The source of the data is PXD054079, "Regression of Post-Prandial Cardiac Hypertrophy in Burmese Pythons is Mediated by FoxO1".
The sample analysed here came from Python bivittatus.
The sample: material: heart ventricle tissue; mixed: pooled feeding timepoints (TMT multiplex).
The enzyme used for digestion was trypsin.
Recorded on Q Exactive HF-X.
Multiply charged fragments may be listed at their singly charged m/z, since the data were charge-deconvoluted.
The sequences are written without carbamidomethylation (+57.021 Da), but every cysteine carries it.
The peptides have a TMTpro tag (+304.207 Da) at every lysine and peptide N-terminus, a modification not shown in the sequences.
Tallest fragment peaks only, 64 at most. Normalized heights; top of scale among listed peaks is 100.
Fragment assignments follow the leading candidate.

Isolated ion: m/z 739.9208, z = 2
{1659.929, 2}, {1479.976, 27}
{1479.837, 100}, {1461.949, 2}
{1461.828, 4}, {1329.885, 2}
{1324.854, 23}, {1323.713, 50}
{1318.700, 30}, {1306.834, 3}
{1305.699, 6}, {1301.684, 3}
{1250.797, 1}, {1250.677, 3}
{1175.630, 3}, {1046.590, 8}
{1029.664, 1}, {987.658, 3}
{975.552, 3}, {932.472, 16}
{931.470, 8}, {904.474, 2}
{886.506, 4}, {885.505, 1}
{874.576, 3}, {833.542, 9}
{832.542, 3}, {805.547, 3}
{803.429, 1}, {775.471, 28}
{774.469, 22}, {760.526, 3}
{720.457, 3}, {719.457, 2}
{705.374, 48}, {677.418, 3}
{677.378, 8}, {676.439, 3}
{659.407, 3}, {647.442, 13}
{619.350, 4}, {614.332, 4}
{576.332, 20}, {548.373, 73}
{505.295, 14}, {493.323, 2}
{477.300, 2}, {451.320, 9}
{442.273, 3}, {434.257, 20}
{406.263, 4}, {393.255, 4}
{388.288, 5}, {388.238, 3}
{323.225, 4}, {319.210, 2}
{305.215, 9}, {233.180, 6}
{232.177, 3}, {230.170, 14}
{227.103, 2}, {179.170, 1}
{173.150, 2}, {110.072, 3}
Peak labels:
m/z 451.320: y1+
m/z 548.373: y2+
m/z 677.418: y3+
m/z 774.469: y4+
m/z 434.257: b1+
m/z 505.295: b2+
m/z 576.332: b3+
m/z 705.374: b4+
m/z 931.470: b6+
m/z 659.407: y3-H2O+
m/z 885.505: y5-H2O+
m/z 406.263: a1+
m/z 477.300: a2+
m/z 677.378: a4+
m/z 305.215: intact tag
Possible identities: {"EAAEPEPK": "99%"}
Cleavages seen: 7 of 7 | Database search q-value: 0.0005 | Protein match: DNA repair nuclease/redox regulator APEX1 (APEX1, A0A9F2R8E0) | Species: Python bivittatus | Observed mass: 1477.827 Da